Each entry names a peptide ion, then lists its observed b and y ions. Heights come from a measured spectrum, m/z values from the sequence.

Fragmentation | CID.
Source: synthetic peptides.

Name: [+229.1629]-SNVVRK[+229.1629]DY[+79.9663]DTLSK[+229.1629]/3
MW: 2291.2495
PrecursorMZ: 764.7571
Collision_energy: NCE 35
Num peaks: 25
317.2022 20 b1
376.2757 150 y1
393.2452 20 b5^2
431.2452 40 b2
463.3078 140 y2
530.3136 60 b3
571.8741 70 b6^2
576.3918 70 y3
629.3820 699 b4
677.4395 759 y4
750.9025 210 b8^2
754.3941 90 y8^2
785.4831 50 b5
792.4664 60 y5
808.4159 999 b9^2
832.4446 90 y9^2
858.9398 30 b10^2
881.9789 50 y10^2
915.4818 80 b11^2
931.5131 20 y11^2
958.9978 50 b12^2
988.5345 50 y12^2
1035.4961 400 y6
1150.5231 40 y7
1257.7679 30 b7

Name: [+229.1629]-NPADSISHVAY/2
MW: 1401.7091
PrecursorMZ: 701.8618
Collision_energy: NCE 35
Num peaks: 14
344.2131 20 b1
489.2456 20 y4
512.3030 110 b3
526.2722 539 b8^2
576.2776 809 y5
611.3249 999 b10^2
627.3300 120 b4
689.3617 10 y6
714.3620 20 b5
776.3937 50 y7
827.4460 70 b6
914.4781 130 b7
1051.5370 20 b8
1059.5105 10 y10

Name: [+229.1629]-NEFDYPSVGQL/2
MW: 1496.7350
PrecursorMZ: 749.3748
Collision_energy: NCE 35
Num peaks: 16
260.1605 10 y2
317.1819 110 y3
416.2504 40 y4
473.2557 20 b2
503.2824 10 y5
600.3351 739 y6
620.3242 90 b3
735.3511 100 b4
763.3985 80 y7
878.4254 20 y8
898.4144 999 b5
995.4672 20 b6
1025.4939 10 y9
1082.4993 120 b7
1181.5676 400 b8
1238.5891 50 b9

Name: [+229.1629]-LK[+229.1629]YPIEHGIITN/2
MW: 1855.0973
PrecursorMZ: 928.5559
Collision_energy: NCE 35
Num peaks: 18
343.2543 10 b1
601.8811 110 b6^2
654.3569 50 y6
670.4105 290 b7^2
698.9213 460 b8^2
700.5121 80 b2
755.4633 999 b9^2
757.4324 40 y11^2
783.3995 10 y7
812.0054 849 b10^2
862.5292 120 b11^2
863.5755 130 b3
896.4836 20 y8
993.5364 40 y9
1073.7123 100 b5
1156.5997 20 y10
1202.7549 170 b6
1339.8138 40 b7

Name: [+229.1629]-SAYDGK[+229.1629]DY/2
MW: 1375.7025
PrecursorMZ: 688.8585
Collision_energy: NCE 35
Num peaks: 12
317.2022 50 b1
388.2393 80 b2
530.7610 80 y7^2
540.8081 60 b6^2
551.3027 120 b3
598.3216 999 b7^2
654.3660 20 y3
666.3297 989 b4
711.3875 839 y4
826.4144 150 y5
989.4777 60 y6
1060.5149 40 y7

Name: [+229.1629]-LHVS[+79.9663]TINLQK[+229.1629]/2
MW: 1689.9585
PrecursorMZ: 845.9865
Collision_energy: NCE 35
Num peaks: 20
343.2543 240 b1
376.2757 999 y1
473.3002 80 y6^2
480.3132 270 b2
504.3343 150 y2
556.7993 10 y7^2
579.3816 320 b3
617.4184 250 y3
658.3523 110 b9^2
674.8630 120 y9^2
731.4613 390 y4
746.3799 60 b4
945.5930 500 y6
960.5117 70 b6
1074.5547 80 b7
1112.5914 180 y7
1187.6387 90 b8
1211.6598 70 y8
1315.6973 200 b9
1348.7188 130 y9

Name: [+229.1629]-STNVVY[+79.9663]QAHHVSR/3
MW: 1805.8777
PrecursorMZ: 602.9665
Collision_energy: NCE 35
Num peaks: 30
175.1190 70 y1
249.6428 20 y4^2
262.1510 240 y2
317.2022 50 b1
318.1722 170 y5^2
353.6908 40 y6^2
361.2194 390 y3
418.2499 170 b2
498.2783 999 y4
532.2928 470 b3
539.2349 390 y8^2
588.7691 649 y9^2
631.3613 749 b4
635.3372 639 y5
638.3033 150 y10^2
655.3106 380 b9^2
695.3248 80 y11^2
706.3743 430 y6
723.8401 370 b10^2
730.4297 789 b5
745.8486 80 y12^2
773.3743 679 b11^2
816.8903 350 b12^2
834.4329 170 y7
973.4594 160 b6
1077.4625 230 y8
1101.5179 90 b7
1172.5551 240 b8
1176.5310 50 y9
1309.6139 30 b9

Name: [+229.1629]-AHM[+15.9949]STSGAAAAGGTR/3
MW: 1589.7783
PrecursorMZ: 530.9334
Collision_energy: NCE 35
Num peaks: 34
175.1190 20 y1
219.6367 20 b2^2
293.1544 180 b3^2
301.2073 20 b1
333.1881 80 y3
336.6705 150 b4^2
337.6826 20 y8^2
366.1934 20 y9^2
387.1943 150 b5^2
390.2096 420 y4
409.7094 30 y10^2
430.7103 130 b6^2
438.2662 190 b2
459.2211 290 b7^2
460.2332 50 y11^2
461.2467 350 y5
494.7396 999 b8^2
503.7492 110 y12^2
565.7767 589 b10^2
577.2670 70 y13^2
585.3016 50 b3
601.2953 340 b11^2
603.3209 450 y7
629.8060 110 b12^2
645.7964 10 y14^2
658.3168 20 b13^2
672.3337 40 b4
674.3580 160 y8
708.8406 30 b14^2
731.3795 330 y9
773.3813 20 b5
818.4115 260 y10
919.4592 60 y11
1006.4912 30 y12

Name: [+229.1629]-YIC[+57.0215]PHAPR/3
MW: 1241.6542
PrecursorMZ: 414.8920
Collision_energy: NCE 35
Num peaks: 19
136.5895 20 y2^2
175.1190 180 y1
240.6375 230 y4^2
272.1717 280 y2
289.1639 460 y5^2
343.2088 999 y3
369.1792 90 y6^2
393.2336 340 b1
425.7213 50 y7^2
450.7336 549 b5^2
480.2677 529 y4
486.2522 200 b6^2
506.3176 719 b2
534.7786 80 b7^2
577.3205 699 y5
666.3483 619 b3
737.3511 40 y6
763.4010 10 b4
850.4352 20 y7

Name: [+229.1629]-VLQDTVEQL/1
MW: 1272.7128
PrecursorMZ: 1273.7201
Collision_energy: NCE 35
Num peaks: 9
442.3227 80 b2
570.3813 150 b3
685.4082 679 b4
786.4559 360 b5
832.4047 10 y7
885.5243 569 b6
945.4888 40 y8
1014.5669 849 b7
1142.6255 999 b8

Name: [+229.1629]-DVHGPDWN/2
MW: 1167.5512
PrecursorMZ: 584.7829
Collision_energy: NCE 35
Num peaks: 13
319.1401 120 y2
345.1971 180 b1
368.2030 30 b5^2
412.6879 10 y7^2
425.7165 999 b6^2
434.1670 10 y3
444.2656 270 b2
518.7561 819 b7^2
531.2198 140 y4
638.3459 240 b4
725.3002 70 y6
824.3686 70 y7
850.4257 240 b6